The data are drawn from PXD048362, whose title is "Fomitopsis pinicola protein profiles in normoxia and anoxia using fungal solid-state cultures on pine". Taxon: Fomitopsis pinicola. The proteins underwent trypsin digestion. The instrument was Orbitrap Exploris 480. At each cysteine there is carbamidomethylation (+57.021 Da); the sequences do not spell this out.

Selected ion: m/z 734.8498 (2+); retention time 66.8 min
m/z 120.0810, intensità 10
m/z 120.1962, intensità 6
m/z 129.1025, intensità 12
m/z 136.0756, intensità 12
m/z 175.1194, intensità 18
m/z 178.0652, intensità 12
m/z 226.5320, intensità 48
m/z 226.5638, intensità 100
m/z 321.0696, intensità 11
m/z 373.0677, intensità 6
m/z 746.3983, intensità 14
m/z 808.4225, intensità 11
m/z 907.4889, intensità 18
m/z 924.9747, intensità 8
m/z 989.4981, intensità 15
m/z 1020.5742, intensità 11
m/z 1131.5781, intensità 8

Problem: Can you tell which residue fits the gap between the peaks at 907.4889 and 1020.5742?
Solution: That is a gap of 113.0853, so it matches leucine or isoleucine (L/I) (residue mass 113.0841).

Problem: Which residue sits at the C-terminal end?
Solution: Arginine, symbol R.

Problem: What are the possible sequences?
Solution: CCQLVYDELIR
Reliability: 0.99
Close rivals: none in contention

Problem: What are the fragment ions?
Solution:
Imm-Y	136.0756
y1	175.1194
b2	321.0696
y6	808.4225
y7	907.4889
y8	1020.5742

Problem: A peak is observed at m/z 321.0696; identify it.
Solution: mz=321.0696; ion=b2; description=the first 2 residues (CC), charge 1+

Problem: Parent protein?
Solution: Vacuolar protein sorting-associated protein 1 (DAEQUDRAFT_709173, A0A165R282, Daedalea quercina), residues 446 to 456 (not unique: other genes encoding it, 1).

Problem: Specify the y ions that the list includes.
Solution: y1, y6, y7 and y8.